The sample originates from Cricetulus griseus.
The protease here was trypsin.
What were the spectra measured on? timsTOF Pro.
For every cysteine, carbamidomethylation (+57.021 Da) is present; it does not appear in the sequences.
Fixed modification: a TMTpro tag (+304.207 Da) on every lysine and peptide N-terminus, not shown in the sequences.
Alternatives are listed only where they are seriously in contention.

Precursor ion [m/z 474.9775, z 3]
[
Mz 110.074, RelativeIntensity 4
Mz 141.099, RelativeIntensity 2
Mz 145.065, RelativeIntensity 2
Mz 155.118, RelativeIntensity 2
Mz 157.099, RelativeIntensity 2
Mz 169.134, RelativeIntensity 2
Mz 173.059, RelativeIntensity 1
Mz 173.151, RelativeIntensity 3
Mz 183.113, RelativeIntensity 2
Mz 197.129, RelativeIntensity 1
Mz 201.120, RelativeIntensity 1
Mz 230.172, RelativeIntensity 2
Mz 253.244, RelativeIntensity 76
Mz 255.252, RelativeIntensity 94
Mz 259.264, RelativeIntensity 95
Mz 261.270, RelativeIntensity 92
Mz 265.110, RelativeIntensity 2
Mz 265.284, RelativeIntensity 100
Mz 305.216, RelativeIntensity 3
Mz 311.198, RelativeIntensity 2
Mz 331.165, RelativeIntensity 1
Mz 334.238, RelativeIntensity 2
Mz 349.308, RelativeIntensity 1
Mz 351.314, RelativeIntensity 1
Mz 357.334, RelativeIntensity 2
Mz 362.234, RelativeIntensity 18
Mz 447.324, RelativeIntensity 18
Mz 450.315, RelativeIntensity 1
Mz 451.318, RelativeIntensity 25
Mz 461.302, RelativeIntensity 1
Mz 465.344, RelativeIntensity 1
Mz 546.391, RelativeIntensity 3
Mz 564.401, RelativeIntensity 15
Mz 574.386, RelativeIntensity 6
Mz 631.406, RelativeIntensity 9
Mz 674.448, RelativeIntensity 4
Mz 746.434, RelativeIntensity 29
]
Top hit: GLVGDIIK
Reliability: very high, 99%
Lower-ranked matches: none
Chemical formula: C53[13C]14H117N11[15N]4O17
Error: +0.3 ppm
Matched intensity: 20%
Cleavages seen: 6 of 7
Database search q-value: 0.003
Stretches of unproven order: L2-V3
Assigned peaks:
  334.238 a1
  362.234 b1
  447.324 a2
  451.318 y1
  546.391 a3
  564.401 y2
  574.386 b3
  631.406 b4
  746.434 b5